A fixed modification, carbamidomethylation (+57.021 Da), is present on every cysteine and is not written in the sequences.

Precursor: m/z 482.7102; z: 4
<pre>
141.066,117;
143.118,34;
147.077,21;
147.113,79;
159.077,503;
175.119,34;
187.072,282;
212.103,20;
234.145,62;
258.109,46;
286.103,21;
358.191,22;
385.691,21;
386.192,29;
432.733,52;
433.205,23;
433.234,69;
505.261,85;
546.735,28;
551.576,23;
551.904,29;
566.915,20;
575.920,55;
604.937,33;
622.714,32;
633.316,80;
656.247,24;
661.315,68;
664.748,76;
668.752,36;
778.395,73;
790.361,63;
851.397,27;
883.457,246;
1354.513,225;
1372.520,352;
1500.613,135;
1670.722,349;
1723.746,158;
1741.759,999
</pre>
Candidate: DAAAVKPTENNEEESASK, carrying a calcium ion in place of two protons (+37.947 Da) at an undetermined site (40%); or another sequence or form (60%)
Ion assignments: y1 147.113; y2 234.145; y12 1372.520; y13 1500.613; y15 1670.722; y16 1741.759; y17^3 604.937; b2 187.072; b3 258.109; b9 883.457; y12-H2O 1354.513; y16-H2O 1723.746; a2 159.077

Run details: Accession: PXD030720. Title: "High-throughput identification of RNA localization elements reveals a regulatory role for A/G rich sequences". Sample origin: Mus musculus. Conditions of this sample: material: RNA pull-down eluate from differentiated neuronal cell lysate; extract: desthiobiotinylated RNA affinity purification. Digest: trypsin. MS instrument: Q Exactive HF. Fragments with a clear isotope pattern were recalculated as singly charged ions.